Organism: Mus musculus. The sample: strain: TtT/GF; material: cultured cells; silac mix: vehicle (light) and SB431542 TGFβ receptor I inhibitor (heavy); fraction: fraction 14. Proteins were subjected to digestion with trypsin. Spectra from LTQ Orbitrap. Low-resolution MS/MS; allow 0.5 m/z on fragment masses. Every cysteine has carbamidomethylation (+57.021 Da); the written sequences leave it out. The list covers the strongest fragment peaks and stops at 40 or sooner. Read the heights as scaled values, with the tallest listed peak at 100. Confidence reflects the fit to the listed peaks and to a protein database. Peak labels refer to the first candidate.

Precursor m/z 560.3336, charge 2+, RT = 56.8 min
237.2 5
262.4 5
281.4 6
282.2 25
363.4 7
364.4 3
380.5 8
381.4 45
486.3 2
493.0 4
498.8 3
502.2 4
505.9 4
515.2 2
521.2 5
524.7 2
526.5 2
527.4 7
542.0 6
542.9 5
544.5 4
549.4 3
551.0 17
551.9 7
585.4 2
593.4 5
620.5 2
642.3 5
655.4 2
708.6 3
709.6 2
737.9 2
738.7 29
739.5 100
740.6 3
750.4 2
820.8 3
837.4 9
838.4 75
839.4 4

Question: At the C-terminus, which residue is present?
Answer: Lysine, symbol K.

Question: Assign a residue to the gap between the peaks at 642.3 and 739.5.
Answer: Observed difference: 97.2. Matching residue: proline (P). Residue mass: 97.1.

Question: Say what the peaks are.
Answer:
ion	m/z
y4	527.4
y5	642.3
y6	739.5
y7	838.4
b2	282.2
b3	381.4
b5	593.4
b3-H2O	363.4
parent-H2O++	551.0
y6 13C	740.6
y7 13C	839.4

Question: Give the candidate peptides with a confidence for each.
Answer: {"FK[Label:13C(6)]VPDVQFK[Label:13C(6)]": "99%"}